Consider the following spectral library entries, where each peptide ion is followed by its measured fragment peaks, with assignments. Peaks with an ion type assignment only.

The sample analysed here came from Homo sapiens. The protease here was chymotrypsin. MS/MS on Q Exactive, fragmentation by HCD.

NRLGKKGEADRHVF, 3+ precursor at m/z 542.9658
(120.0809,55) [imm. F]
(166.0862,37) [y1]
(254.1243,14) [b2-17]
(265.1533,16) [y2]
(271.1526,13) [b2]
(340.2227,13) [b6-18^2]
(340.7159,11) [b6-17^2]
(349.2266,61) [b6^2]
(377.7378,22) [b7^2]
(441.2577,11) [b4]
(442.2580,30) [b8^2]
(465.7248,15) [y8^2]
(477.7803,12) [b9^2]
(529.7720,31) [y9^2]
(535.2938,18) [b10^2]
(536.9642,46) [p-18^3]
(537.2930,90) [p-17^3]
(558.3162,18) [y4]
(569.3517,87) [b5]
(613.3514,26) [b11^2]
(673.3506,39) [y5]
(681.8700,70) [b12^2]
(697.4550,15) [b6]
(731.4000,17) [b13^2]
(744.3796,41) [y6]
(873.4252,19) [y7]
(930.4423,100) [y8]
P(correct): 99%

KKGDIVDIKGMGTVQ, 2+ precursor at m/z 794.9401
(130.0499,21) [y1-17]
(147.0763,72) [y1]
(240.1704,11) [b2-17]
(246.1447,50) [y2]
(257.1970,51) [b2]
(301.1518,7) [int KGD]
(404.2141,13) [y4]
(414.2343,8) [int KGDI]
(429.2458,47) [b4]
(514.3332,8) [a5]
(542.3295,41) [b5]
(592.2748,26) [y6]
(641.3978,48) [b6]
(663.3662,17) [b13-18^2]
(672.3705,35) [b13^2]
(712.8998,42) [b14-18^2]
(713.4016,43) [b14-18^2+i]
(720.3701,48) [y7]
(721.9047,100) [b14^2]
(722.4053,100) [b14^2+i]
(730.8934,53) [y14^2]
(756.4236,68) [b7]
(785.9350,38) [p-18^2]
(786.4312,59) [p-17^2]
(833.4537,52) [y8]
(869.5096,56) [b8]
(948.4808,36) [y9]
(997.6048,36) [b9]
(1047.5499,34) [y10]
(1054.6245,8) [b10]
(1160.6343,22) [y11]
(1185.6633,22) [b11]
(1242.6925,10) [b12]
(1332.6832,50) [y13]
(1343.7319,14) [b13]
(1442.7982,15) [b14]
(1460.7737,8) [y14]
P(correct): 99%

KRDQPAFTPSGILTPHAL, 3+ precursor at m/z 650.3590
(120.0810,71) [imm. F]
(157.0971,11) [int PS-28]
(169.0972,15) [int PA]
(171.1126,14) [int GI]
(185.0921,19) [int PS]
(199.1078,11) [int TP]
(235.1193,32) [int PH]
(242.1133,18) [int PSG]
(340.1998,26) [y3]
(348.6928,27) [b6^2]
(355.1966,14) [int PSGI]
(422.2263,29) [b7^2]
(437.2507,100) [y4]
(463.7458,21) [b8-18^2]
(472.7505,34) [b8^2]
(503.2908,47) [y10^2]
(520.2896,10) [y5-18]
(528.2908,14) [b4]
(538.2984,20) [y5]
(569.3302,11) [int PSGILT]
(593.3004,11) [b11^2]
(633.3671,13) [y6-18]
(696.3803,26) [b6]
(748.4006,10) [b14-17^2]
(815.4514,14) [a7]
(821.4874,26) [y8]
(843.4467,31) [b7]
(900.4746,23) [b17-18^2]
(908.5195,29) [y9]
(916.5006,26) [a8]
(926.4836,40) [b8-18]
(944.4948,47) [b8]
(987.5574,9) [y10-18]
(1005.5712,73) [y10]
P(correct): 99%

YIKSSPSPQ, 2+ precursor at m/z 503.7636
(130.0499,7) [y1-17]
(136.0757,37) [imm. Y]
(147.0763,22) [y1]
(226.1191,4) [y2-18]
(227.1018,9) [y2-17]
(244.1290,100) [y2]
(249.1595,26) [a2]
(277.1546,5) [b2]
(428.2168,4) [y4]
(561.3013,3) [b5-18]
(579.3113,6) [b5]
(730.3728,23) [y7]
(745.3843,9) [b7-18]
(763.3973,11) [b7]
P(correct): 99%

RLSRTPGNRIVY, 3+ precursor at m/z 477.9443
(136.0757,36) [imm. Y]
(182.0811,63) [y1]
(257.1665,23) [b4^2]
(281.1493,8) [y2]
(307.6900,17) [b5^2]
(384.2343,10) [int NRI]
(409.7305,10) [y7^2]
(441.7502,15) [b8^2]
(471.9373,43) [p-18^3]
(472.2694,100) [p-17^3]
(496.3000,10) [b4-17]
(511.2866,54) [b9-17^2]
(567.8281,49) [b10-17^2]
(581.8199,13) [y10^2]
(597.3470,15) [b5-17]
(617.3624,31) [b11-17^2]
(638.3607,21) [y11^2]
(721.3992,13) [y6]
(818.4514,35) [y7]
(919.5058,10) [y8]
P(correct): 99%